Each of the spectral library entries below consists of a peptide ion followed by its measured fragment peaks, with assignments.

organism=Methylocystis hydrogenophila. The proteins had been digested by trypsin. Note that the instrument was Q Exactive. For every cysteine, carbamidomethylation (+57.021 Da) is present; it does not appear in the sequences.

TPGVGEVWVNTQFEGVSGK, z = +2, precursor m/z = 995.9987
147.113 11 y(1)
155.082 13 internal-PG
171.113 23 a(2)
175.119 15
187.072 11 internal-GE
199.108 18 b(2)
204.135 15 y(2)
226.155 7
254.150 18 internal-PGV
256.129 46 b(3)
291.166 54 y(3)
308.196 6
311.172 7 internal-PGVG
327.203 40 a(4)
337.188 11 b(4)-H2O
355.198 29 b(4)
394.210 22 b(5)-H2O
440.214 16 internal-PGVGE
447.257 35 y(5)
513.268 5 a(6)
523.247 21 b(6)-H2O
539.281 7 internal-PGVGEV
541.260 27 b(6)
576.297 25 y(6)
586.303 13
612.336 16 a(7)
622.323 20 b(7)-H2O
640.329 37 b(7)
648.848 13
717.382 27
718.384 84
721.375 6
723.369 28 y(7)
748.367 13
749.371 36
776.368 7
798.405 5
808.392 6 b(8)-H2O
824.434 5
826.404 14 b(8)
835.442 5
851.428 15 y(8)
862.453 19
907.466 6 b(9)-H2O
925.478 22 b(9)
936.464 5 y(18)-H2O++
945.471 34 y(18)++
952.476 18 y(9)
986.994 18 prec-H2O++
1025.492 6
1027.492 14
1039.529 7 b(10)
1066.520 62 y(10)
1130.584 6
1165.587 60 y(11)
1169.567 6
1329.589 11
1334.649 6 y(12)-NH3
1349.756 78
1351.679 100 y(12)
1450.731 39 y(13)
1579.778 13 y(14)
1636.798 54 y(15)
1792.908 17 y(17)
ID confidence: 99%